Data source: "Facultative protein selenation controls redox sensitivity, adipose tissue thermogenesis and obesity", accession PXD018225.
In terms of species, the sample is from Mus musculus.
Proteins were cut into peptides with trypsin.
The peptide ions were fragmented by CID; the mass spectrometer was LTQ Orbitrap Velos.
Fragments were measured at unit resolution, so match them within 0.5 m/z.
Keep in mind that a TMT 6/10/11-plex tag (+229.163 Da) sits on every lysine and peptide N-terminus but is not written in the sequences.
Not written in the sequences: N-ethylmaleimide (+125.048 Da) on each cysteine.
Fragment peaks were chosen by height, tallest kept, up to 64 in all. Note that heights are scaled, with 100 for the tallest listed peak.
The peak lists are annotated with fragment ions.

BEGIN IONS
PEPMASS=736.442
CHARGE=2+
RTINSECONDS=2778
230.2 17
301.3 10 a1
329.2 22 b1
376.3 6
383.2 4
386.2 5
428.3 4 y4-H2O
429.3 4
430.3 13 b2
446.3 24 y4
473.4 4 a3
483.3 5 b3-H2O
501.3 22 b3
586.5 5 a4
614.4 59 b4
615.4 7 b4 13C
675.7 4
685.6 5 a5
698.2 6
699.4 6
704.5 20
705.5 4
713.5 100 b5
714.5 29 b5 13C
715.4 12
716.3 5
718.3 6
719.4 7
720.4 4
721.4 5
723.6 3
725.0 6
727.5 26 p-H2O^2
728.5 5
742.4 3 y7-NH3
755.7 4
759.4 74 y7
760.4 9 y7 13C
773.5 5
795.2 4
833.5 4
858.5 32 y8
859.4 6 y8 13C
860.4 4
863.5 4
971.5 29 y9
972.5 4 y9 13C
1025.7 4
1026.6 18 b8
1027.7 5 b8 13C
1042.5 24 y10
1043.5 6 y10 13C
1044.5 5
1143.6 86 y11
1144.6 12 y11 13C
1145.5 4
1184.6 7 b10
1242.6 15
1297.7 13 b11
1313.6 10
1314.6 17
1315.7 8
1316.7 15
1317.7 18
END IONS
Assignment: VTALVPSESAIR
Certainty: high
Other possibilities: none close
Calculated mass: 1470.8609 Da; Intensity explained: 73%; Backbone bonds with an ion: 8 of 11; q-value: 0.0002; Protein: Stabilin-1 (Stab1, Q8R4Y4); Residues: 1022-1033; Organism: Mus musculus